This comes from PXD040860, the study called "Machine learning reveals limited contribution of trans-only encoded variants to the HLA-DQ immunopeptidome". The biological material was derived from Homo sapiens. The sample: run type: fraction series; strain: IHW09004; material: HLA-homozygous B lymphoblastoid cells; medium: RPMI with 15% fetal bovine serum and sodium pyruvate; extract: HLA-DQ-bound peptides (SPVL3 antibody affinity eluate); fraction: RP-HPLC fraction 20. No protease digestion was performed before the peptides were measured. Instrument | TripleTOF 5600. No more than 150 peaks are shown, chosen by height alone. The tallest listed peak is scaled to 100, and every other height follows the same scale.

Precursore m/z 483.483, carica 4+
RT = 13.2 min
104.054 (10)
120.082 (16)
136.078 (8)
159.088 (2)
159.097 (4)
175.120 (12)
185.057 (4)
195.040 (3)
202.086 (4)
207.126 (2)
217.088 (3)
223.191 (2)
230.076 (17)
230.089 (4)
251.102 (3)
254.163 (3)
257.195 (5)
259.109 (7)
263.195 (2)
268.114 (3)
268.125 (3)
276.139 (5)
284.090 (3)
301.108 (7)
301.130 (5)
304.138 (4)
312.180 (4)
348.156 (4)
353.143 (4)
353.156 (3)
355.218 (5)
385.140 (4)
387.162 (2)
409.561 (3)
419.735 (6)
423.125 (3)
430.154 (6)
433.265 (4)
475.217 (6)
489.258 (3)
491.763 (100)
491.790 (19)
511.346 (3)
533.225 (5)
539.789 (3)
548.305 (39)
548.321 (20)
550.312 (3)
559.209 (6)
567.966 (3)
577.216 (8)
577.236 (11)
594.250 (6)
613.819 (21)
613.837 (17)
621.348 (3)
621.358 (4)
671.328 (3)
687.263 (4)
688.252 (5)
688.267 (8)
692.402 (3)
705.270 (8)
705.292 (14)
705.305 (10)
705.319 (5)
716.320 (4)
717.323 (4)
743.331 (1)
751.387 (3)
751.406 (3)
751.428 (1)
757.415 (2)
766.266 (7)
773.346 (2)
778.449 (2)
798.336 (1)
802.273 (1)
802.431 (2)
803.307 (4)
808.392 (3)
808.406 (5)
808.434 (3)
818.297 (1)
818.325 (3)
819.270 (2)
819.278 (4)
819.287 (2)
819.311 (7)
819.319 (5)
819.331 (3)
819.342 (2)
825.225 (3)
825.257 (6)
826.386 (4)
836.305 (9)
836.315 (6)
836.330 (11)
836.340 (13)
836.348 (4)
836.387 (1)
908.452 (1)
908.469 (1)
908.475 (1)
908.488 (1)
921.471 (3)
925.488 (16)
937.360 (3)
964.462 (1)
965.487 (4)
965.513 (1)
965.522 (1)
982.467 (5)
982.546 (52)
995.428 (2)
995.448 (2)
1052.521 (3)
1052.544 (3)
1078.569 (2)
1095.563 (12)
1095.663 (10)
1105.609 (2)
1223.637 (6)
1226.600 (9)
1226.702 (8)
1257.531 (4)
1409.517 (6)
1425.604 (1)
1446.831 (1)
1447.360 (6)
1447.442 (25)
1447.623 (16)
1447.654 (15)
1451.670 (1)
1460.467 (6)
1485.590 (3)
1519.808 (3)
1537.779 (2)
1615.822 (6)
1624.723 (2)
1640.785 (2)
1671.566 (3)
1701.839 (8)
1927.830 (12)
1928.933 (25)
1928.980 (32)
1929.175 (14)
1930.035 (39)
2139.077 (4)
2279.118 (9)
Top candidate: DNAEFQMLGSEAAVRHR
Confidence: 99%
Mods: none
Formula: C80H127N27O27S
Bond coverage: 13 of 16
From protein: Disintegrin and metalloproteinase domain-containing protein 8 (ADAM8, P78325)
Position in protein: 209-225
Taxon: Homo sapiens
Measured neutral mass: 1929.903 Da
Fragment matches: 104.05 = imm(M); 120.08 = imm(F); 175.12 = y1; 202.09 = a2; 230.08 = b2; 284.09 = b3-NH3; 301.11 = b3; 312.18 = y2; 348.16 = int AEF; 355.22 = y6++; 419.74 = y7++; 430.15 = b4; 491.76 = y9++; 539.79 = y10-NH3++; 548.31 = y10++; 550.31 = y4-NH3; 559.21 = b5-H2O; 577.22 = b5; 613.82 = y11++; 621.36 = y5-NH3; 687.26 = b6-H2O; 688.25 = b6-NH3; 692.40 = y6-NH3; 705.29 = b6; 751.39 = y13++; 818.33 = b7-H2O; 819.31 = b7-NH3; 836.33 = b7; 908.45 = y16++; 908.47 = y8-NH3; 925.49 = y8; 965.49 = y9-NH3; 1078.57 = y10-NH3; 1701.84 = y15